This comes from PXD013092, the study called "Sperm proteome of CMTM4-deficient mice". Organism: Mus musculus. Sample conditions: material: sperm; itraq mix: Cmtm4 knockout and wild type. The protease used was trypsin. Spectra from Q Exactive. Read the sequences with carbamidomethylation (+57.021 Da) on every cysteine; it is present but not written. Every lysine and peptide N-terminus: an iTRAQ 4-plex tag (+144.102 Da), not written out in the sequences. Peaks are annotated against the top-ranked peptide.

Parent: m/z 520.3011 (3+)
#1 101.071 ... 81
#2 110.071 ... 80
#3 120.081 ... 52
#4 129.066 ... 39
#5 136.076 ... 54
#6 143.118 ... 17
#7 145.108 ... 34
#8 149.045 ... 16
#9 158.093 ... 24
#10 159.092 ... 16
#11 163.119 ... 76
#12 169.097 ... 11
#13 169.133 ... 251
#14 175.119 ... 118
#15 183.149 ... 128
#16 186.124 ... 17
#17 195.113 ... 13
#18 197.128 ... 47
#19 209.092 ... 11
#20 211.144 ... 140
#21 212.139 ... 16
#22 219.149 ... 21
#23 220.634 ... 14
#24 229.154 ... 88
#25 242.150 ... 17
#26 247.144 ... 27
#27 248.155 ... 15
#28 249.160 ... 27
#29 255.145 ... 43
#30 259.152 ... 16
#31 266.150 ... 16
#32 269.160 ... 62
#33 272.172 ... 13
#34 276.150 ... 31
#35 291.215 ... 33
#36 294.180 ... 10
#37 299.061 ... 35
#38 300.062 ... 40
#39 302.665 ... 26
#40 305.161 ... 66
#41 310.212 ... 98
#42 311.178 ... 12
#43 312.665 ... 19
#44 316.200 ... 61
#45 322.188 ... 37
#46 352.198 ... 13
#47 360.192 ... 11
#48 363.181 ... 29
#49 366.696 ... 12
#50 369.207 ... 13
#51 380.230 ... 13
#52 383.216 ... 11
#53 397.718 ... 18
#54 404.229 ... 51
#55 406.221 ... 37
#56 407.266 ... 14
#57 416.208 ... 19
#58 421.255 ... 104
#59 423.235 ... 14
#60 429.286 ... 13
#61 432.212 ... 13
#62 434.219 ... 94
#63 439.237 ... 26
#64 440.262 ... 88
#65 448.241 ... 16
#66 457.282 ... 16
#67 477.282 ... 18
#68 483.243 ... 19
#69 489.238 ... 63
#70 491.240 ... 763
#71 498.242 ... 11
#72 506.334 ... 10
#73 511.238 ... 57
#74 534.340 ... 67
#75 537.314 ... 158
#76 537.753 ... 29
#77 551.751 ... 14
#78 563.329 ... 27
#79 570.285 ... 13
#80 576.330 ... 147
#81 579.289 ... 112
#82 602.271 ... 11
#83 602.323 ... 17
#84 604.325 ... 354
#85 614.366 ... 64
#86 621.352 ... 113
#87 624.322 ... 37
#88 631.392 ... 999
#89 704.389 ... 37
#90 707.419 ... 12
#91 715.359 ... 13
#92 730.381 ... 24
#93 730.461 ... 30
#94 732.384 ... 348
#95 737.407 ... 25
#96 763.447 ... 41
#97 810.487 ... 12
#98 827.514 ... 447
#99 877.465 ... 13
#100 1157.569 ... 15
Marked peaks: 175.119: y1 +R; 322.188: y2 +F; 421.255: y3 +V; 534.340: y4 +I; 631.392: y5 +P; 316.200: y5++; 730.461: y6 +V; 827.514: y7 +P; 276.150: b1 +M; 363.181: b2 +S; 434.219: b3 +A; 491.240: b4 +G; 604.325: b5 +L; 732.384: b6 +Q; 158.093: y1-NH3; 305.161: y2-NH3; 404.229: y3-NH3; 614.366: y5-NH3; 810.487: y7-NH3; 416.208: b3-H2O; 715.359: b6-NH3; 248.155: a1; 406.221: a3; 576.330: a5; 704.389: a6; 129.066: internal-AG; 169.133: internal-PV-CO; 183.149: internal-PI-CO; 197.128: internal-PV; 211.144: internal-PI; 219.149: internal-VF-CO; 242.150: internal-LQ; 247.144: internal-VF; 294.180: internal-PVP; 310.212: internal-VPI; 407.266: internal-PVPI; 457.282: internal-PIVF; 506.334: internal-PVPIV; 101.071: Q immonium; 120.081: F immonium; 145.108: intact tag
Putative peptide: MSAGLQPVPIVFR
Certainty: 99%
Modifications: only the fixed ones | Precursor error: -0.5 ppm | Explained intensity: 73% | Bonds covered: 12 of 12 | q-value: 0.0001 | From protein: Pyruvate dehydrogenase E1 component subunit beta, mitochondrial (Pdhb, Q9D051) | Position in protein: 133-145 | Protein's organism: Mus musculus | Observed mass: 1557.881 Da